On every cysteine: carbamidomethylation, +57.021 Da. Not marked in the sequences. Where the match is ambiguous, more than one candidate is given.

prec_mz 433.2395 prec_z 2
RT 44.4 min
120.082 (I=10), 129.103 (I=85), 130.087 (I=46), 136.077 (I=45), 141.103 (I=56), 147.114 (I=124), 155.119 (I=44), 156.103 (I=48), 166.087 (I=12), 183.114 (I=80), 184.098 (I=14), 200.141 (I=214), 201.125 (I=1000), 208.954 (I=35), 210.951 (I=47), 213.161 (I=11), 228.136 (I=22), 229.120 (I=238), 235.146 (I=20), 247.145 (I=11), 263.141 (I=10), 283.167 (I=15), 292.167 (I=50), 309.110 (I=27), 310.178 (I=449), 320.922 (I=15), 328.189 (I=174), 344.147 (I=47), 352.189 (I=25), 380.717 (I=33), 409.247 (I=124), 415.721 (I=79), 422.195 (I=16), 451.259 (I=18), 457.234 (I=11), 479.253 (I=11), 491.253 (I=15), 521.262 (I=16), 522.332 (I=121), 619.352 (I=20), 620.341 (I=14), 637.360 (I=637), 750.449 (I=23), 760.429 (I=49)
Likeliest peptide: N(+0.98)IDLVYK
Chance of being right: 0.99
Could also be: none close
PTMs: deamidation on N1 | Intensity explained: 78% | Bond coverage: 6 of 6 | Protein match: Cytoplasmic dynein 1 light intermediate chain 1 (DYNC1LI1, Q9Y6G9) | Residues: 292-298 | Precursor neutral mass: 864.464 Da | Order taken from the database: none
Ion assignments: a2 = 201.125, y5 = 637.360, y2 = 310.178, b2 = 229.120, int. DLV = 328.189, y3 = 409.247, y1 = 147.114, y4 = 522.332, y1-H2O = 129.103, y2-H2O = 292.167, b3 = 344.147, y1-NH3 = 130.087, imm Y = 136.077, y6 = 750.449, y5-H2O = 619.352, int. VY-CO = 235.146, int. DLVY = 491.253, int. LV = 213.161, b4 = 457.234, int. VY = 263.141

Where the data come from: Material from Homo sapiens was analysed. Proteolytic enzyme: trypsin. Note that fragmentation was by HCD.